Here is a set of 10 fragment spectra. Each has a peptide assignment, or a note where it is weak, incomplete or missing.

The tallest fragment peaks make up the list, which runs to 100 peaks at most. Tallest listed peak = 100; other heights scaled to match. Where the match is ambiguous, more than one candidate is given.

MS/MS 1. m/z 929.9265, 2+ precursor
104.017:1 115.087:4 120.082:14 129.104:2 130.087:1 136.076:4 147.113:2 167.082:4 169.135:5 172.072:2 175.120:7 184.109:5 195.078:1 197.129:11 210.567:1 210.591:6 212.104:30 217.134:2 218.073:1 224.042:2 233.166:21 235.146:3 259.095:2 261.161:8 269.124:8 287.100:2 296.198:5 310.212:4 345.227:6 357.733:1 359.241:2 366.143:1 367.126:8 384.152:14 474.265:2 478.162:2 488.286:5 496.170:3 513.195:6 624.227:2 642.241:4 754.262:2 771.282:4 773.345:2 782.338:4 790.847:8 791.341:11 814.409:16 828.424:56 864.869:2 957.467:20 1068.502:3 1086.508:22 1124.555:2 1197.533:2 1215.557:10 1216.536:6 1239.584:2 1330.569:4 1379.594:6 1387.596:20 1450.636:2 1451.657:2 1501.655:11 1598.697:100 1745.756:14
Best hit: IFPNGDEEEPNEE[+14.0157]GLR (moderate); or IFPNGDEEEPNE[+14.0157]EGLR (very weak)
Localization is not certain.
Fragment matches, taking the likeliest candidate: immonium F 120.082, internal NG 172.072, y1 175.120, internal PN-CO 184.109, internal PN 212.104, a2 233.166, internal EE 259.095, b2 261.161, internal PNG 269.124, internal NGD 287.100, y3 345.227, internal PNGD 384.152, y4 488.286, internal PNGDE 513.195, internal PNGDEE 642.241, b7 773.345, y14-H2O++ 790.847, y14-NH3++ 791.341, y7 828.424, y15-NH3++ 864.869, y8 957.467, y9-H2O 1068.502, y9 1086.508, y10-H2O 1197.533, y10 1215.557, y11 1330.569, y12 1387.596, y13 1501.655, y14 1598.697, y15 1745.756

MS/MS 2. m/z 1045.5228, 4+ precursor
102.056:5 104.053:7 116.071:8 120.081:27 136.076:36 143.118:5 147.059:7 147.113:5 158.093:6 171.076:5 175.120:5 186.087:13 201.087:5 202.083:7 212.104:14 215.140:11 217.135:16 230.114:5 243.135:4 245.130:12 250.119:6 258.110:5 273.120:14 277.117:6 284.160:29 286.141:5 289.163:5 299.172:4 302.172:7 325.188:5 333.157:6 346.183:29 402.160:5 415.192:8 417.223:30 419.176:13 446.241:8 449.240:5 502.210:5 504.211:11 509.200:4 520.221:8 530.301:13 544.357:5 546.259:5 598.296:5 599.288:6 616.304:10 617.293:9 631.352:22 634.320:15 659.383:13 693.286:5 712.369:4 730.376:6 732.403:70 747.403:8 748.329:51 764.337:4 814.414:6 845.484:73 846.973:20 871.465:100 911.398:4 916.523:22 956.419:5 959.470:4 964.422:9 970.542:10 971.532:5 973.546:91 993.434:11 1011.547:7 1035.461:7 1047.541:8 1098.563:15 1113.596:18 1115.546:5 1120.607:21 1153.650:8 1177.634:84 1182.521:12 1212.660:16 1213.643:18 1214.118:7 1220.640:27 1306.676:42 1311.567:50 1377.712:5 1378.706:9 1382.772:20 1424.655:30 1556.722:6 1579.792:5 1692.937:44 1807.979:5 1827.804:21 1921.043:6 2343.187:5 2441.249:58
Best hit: STLFNAITQAGAESANYPFC[+71.0371]TIDPNVGIVE[+14.0157]VPDDRLQK (weak)
Fragment matches: immonium E 102.056, immonium F 120.081, immonium Y 136.076, y1 147.113, b2-H2O 171.076, internal GAE 258.110, internal SAN 273.120, b3-H2O 284.160, internal NAI 299.172, b3 302.172, internal FNA 333.157, internal ESAN 402.160, internal PFC[+71.0371] 419.176, internal LFNA 446.241, b4 449.240, internal C[+71.0371]TID 504.211, internal PFC[+71.0371]T 520.221, y4 544.357, b5-NH3 546.259, b6-H2O 616.304, b6-NH3 617.293, b6 634.320, y5 659.383, b7-NH3 730.376, y13-H2O++ 732.403, b7 747.403, y15++ 846.973, y7 871.465, b9-NH3 959.470, y8 970.542, y18++ 1011.547, b10 1047.541, y19++ 1098.563, y9 1113.596, y10 1212.660, y21++ 1220.640, y12 1382.772, y15 1692.937, y16 1807.979, y17 1921.043, y20 2343.187

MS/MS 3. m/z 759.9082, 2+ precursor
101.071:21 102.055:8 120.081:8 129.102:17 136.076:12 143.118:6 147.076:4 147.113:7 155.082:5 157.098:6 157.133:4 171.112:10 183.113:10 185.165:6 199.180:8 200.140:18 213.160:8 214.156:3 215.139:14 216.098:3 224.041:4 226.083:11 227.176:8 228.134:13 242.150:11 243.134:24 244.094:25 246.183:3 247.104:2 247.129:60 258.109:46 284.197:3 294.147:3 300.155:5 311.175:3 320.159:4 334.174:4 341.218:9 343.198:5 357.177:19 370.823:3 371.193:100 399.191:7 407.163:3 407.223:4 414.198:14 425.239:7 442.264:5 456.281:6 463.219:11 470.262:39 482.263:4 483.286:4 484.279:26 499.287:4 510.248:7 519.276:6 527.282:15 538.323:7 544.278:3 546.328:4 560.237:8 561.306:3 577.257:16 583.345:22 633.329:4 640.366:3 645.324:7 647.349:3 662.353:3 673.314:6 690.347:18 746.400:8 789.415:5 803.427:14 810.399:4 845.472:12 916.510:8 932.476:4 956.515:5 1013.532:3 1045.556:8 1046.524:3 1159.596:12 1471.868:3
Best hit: not identified

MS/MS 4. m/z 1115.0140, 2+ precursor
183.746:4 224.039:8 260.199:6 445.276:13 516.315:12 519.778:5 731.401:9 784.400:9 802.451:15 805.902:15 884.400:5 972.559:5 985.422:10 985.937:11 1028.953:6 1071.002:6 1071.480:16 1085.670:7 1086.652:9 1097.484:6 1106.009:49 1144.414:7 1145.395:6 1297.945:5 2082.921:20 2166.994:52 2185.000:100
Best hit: SGETEDSTIADIAVATNAGQIK plus a calcium ion in place of two protons (+37.947 Da), site not determined (weak)
Fragment matches: y2 260.199, y4 445.276, y5 516.315, y7 731.401, y8 802.451, y10 972.559, y21++ 1071.480, p-H2O++ 1106.009, b11 1144.414, b21 2082.921

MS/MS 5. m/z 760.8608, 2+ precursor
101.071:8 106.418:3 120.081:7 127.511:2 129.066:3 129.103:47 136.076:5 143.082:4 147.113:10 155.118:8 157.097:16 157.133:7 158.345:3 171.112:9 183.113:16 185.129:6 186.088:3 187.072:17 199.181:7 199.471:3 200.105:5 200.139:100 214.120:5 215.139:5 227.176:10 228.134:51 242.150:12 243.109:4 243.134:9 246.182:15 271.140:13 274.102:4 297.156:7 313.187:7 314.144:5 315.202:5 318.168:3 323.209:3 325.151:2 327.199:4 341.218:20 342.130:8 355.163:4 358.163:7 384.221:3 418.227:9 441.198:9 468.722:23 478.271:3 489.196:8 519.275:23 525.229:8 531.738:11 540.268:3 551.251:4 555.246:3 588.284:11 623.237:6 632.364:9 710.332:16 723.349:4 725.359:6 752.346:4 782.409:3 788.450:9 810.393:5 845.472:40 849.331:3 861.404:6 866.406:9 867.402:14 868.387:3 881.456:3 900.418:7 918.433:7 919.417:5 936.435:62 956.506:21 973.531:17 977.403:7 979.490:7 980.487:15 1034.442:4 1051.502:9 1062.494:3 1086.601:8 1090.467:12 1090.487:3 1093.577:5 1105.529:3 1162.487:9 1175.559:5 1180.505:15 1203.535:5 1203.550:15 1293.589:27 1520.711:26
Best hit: NLLEDPEQLLLEG plus a calcium ion in place of two protons (+37.947 Da), site not determined (strong)
Fragment matches: immonium Q 101.071, y2-H2O 187.072, a2 200.139, b2 228.134, y3 318.168, b3-H2O 323.209, b3 341.218, internal EDP 342.130, internal LED 358.163, p-NH3++ 752.346, b7 849.331, y8-H2O 918.433, y8-NH3 919.417, y8 936.435, y9-NH3 1034.442, b9 1090.467, y10-H2O 1162.487, a10 1175.559, y10 1180.505, b10 1203.550, y11 1293.589, p 1520.711

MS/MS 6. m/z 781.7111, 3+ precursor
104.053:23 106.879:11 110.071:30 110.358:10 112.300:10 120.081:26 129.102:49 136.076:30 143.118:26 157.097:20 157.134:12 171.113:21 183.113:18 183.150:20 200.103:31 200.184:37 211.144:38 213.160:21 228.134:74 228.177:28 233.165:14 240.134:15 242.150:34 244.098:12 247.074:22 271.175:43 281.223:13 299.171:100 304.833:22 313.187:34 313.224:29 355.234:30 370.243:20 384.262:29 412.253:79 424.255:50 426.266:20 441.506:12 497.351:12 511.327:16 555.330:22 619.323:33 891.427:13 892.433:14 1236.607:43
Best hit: no confident match

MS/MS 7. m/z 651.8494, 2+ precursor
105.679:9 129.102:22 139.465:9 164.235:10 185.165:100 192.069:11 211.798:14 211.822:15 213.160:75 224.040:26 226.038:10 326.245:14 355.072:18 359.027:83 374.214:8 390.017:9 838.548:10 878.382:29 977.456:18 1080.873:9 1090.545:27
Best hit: no peptide assigned

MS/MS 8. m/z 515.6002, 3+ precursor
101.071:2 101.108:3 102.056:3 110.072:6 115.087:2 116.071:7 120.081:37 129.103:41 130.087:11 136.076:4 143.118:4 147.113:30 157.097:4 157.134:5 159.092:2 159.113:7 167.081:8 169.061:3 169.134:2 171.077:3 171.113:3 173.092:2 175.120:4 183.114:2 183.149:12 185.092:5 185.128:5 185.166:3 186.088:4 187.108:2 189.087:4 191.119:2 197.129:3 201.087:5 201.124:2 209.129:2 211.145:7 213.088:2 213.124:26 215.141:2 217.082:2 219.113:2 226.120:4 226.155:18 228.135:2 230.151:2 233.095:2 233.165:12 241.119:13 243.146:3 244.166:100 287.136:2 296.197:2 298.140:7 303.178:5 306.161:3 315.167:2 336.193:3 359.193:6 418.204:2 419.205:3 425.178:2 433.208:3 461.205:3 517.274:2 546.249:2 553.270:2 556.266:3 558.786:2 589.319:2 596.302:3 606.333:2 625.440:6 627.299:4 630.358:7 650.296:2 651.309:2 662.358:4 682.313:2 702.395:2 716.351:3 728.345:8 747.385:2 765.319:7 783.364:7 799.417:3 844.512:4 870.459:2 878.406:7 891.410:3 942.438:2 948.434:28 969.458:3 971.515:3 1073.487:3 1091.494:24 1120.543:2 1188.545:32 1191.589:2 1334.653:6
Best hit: LPE[+14.0157]GYTAHFRDPK (strong)
Matched intensity: 48%
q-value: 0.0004
Fragment matches: immonium K 101.108, immonium H 110.072, immonium F 120.081, y1-H2O 129.103, y1-NH3 130.087, immonium Y 136.076, y1 147.113, a2 183.149, b2 211.145, y2-H2O 226.155, y2 244.166, internal PE[+14.0157]G 298.140, b3-H2O 336.193, y3 359.193, internal FRD 419.205, b8-H2O++ 433.208, internal PE[+14.0157]GY 461.205, internal HFRD 556.266, y9-H2O++ 558.786, y10++ 596.302, b11++ 651.309, y5 662.358, y12++ 716.351, y6 799.417, y7 870.459, y8 971.515, y10 1191.589, y11 1334.653

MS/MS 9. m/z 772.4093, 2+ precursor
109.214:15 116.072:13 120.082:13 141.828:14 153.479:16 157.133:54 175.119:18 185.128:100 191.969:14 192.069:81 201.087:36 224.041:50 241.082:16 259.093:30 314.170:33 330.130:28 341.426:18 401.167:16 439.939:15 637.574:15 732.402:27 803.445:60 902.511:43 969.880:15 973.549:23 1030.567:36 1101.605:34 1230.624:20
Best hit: IAEEAGAVAVMALE[+14.0157]R (moderate)
Fragment matches: a2 157.133, y1 175.119, b2 185.128, internal AE 201.087, internal EE-H2O 241.082, internal EE 259.093, b3 314.170, internal AEE 330.130, internal AEEA 401.167, y6 732.402, y7 803.445, y8 902.511, y9 973.549, y10 1030.567, y11 1101.605

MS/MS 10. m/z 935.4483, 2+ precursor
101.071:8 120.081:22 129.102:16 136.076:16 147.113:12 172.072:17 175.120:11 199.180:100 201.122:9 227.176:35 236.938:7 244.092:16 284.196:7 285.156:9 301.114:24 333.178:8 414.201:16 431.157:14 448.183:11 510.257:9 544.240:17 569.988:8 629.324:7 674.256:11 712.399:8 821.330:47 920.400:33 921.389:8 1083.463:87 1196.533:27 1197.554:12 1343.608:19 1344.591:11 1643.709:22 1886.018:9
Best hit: IIGNEFIYVFD[-18.0106]DEADK (very weak); or IIGNEFIYVFDD[-18.0106]EADK (very weak); or IIGNEFIYVFDDE[-18.0106]ADK (very weak)
Localization is not certain.
Fragment matches, taking the likeliest candidate: immonium F 120.081, y1-H2O 129.102, immonium Y 136.076, y1 147.113, internal GN 172.072, a2 199.180, b2 227.176, internal NE 244.092, b3 284.196, internal IGN 285.156, internal GNE 301.114, y3 333.178, internal GNEF 448.183, b5-NH3 510.257, y6 674.256, y7 821.330, y8 920.400, y9 1083.463, y10 1196.533, y11 1343.608, y14 1643.709

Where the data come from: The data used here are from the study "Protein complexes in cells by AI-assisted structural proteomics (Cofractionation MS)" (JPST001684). Material from Bacillus subtilis subsp. subtilis str. 168 was analysed. The proteins had been digested by trypsin. Recorded on Q Exactive.